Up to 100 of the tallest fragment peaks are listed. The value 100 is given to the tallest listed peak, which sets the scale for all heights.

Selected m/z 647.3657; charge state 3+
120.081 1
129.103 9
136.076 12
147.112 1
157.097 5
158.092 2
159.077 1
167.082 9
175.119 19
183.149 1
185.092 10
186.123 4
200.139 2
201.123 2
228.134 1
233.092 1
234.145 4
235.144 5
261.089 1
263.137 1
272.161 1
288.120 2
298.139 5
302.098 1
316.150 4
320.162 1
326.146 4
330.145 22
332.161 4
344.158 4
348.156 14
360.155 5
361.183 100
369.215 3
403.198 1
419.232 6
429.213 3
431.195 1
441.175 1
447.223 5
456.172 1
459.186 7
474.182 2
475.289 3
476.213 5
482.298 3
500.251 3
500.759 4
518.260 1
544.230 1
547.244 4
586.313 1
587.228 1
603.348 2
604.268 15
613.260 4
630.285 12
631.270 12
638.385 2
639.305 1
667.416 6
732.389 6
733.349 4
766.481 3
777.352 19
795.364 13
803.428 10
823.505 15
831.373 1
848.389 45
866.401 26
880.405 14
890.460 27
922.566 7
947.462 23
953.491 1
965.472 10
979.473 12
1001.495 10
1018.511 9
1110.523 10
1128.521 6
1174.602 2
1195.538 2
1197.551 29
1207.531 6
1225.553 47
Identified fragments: y1-H2O (129.103), y1 (147.112), b2 (186.123), y2 (234.145), y4 (475.289), y9-H2O^2+ (500.759), y5-NH3 (586.313), y5 (603.348), b7 (667.416), y6 (732.389), b8 (766.481), y7 (803.428), b9 (823.505), y8 (890.460), b10 (922.566), y9-NH3 (1001.495), y9 (1018.511), y11 (1174.602)
Sequence: GKPITGIVGVQSAEQQLSK [99%]
Mods: none
Mass error: +0.7 ppm
Intensity explained: 17%
Backbone bonds with an ion: 12 of 18
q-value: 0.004
Observed mass: 1939.075 Da

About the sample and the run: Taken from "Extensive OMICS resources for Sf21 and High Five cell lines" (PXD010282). Species in the dataset: Spodoptera frugiperda and Trichoplusia ni. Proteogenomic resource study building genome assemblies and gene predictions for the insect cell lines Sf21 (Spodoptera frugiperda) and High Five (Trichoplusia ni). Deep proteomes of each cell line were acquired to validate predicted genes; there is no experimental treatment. Conditions of this sample: strain: High Five; material: cells; extract: tryptic peptides, high pH reversed-phase prefractionated; method: MaxQuant Andromeda peak list, HCD FTMS. Proteins were digested with trypsin. The software merged each recognised isotope cluster into one peak at charge 1.